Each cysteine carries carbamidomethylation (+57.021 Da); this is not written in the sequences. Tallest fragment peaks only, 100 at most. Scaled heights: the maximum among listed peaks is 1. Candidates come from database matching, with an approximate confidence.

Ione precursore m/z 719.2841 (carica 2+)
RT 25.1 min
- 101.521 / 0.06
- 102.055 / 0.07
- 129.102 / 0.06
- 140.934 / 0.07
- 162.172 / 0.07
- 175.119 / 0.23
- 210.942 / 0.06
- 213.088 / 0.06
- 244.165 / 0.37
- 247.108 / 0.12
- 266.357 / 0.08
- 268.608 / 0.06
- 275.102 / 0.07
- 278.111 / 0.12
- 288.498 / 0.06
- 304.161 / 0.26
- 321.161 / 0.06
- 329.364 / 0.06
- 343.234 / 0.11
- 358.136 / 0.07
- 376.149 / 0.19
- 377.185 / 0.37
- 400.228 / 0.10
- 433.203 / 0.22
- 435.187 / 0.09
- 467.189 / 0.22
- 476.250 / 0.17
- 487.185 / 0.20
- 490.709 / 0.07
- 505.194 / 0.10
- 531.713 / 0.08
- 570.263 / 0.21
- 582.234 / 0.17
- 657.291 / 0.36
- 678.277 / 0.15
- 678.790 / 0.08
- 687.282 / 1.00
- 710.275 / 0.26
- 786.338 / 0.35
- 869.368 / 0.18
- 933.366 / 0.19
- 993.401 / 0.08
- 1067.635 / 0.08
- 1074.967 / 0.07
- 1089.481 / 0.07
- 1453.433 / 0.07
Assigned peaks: 175.119 y1, 304.161 y2, 433.203 y3, 570.263 y4, 657.291 y5, 786.338 y6, 933.366 y7, 467.189 y7 2+, 531.713 y8 2+, 582.234 y9 2+, 275.102 b2, 376.149 b3, 505.194 b4, 869.368 y7-CH4SO, 435.187 y7-CH4SO 2+, 358.136 b3-H2O, 487.185 b4-H2O, 247.108 a2, 687.282 parent-CH4SO 2+, 710.275 parent-H2O 2+, 102.055 immonium E
Candidate: [Gln->pyro-Glu]-QYTEM[Oxidation]ESHEER - 0.99
Monoisotopic mass: 1436.5514 Da
Matched intensity: 64%
Backbone bonds with an ion: 9 of 10
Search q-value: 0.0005
Order not fixed by the main ion series: Q1-Y2

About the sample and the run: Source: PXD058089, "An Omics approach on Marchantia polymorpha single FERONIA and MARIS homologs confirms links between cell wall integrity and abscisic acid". Taxonomy: Marchantia polymorpha. The proteins were cleaved with trypsin. The fragmentation method was HCD, and the measurements were made on Q Exactive Plus.